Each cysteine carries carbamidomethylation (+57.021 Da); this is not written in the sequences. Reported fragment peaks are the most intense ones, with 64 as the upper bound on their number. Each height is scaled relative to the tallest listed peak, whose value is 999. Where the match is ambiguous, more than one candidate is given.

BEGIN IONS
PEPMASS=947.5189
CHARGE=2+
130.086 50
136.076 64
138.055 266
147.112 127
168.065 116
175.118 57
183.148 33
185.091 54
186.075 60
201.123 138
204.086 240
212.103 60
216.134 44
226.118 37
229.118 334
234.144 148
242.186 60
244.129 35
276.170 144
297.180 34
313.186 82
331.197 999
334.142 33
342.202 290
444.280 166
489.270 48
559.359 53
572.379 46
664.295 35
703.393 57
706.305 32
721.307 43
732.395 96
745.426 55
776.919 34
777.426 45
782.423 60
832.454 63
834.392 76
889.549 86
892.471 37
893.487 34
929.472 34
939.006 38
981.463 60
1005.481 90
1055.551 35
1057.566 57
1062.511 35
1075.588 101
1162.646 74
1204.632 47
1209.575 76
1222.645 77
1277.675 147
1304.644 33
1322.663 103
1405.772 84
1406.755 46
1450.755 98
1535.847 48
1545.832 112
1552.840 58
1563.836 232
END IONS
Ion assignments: 147.112 y1 | 234.144 y2 | 331.197 y3 | 444.280 y4 | 572.379 y5 | 889.549 y8 | 1162.646 y11 | 1277.675 y12 | 1405.772 y13 | 703.393 y13++ | 1552.840 y14 | 776.919 y14++ | 229.118 b2 | 342.202 b3 | 489.270 b4 | 732.395 b6 | 1005.481 b9 | 1062.511 b10 | 1209.575 b11 | 1322.663 b12 | 1450.755 b13 | 1563.836 b14 | 782.423 b14++ | 130.086 y1-NH3 | 216.134 y2-H2O | 313.186 y3-H2O | 1304.644 b12-H2O | 1545.832 b14-H2O | 201.123 a2 | 1535.847 a14 | 939.006 p-NH3++ | 185.091 PS internal | 242.186 LK internal | 244.129 KD internal | 276.170 FK internal | 777.426 y14++ isotope
Matches:
1. DLLFKDSADGFLKIPSK (firm)
Mods: none
Calculated mass: 1893.0248 Da
Precursor mass error: -0.8 ppm
Explained intensity: 70%
Backbone bonds with an ion: 13 of 16
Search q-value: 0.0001
Observed mass: 1893.023 Da
Order not fixed by the main ion series: D1-L2, S7-D9

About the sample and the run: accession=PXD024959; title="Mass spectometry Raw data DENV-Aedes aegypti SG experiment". The study's record names Aedes aegypti and Dengue virus. Protein cleavage by trypsin.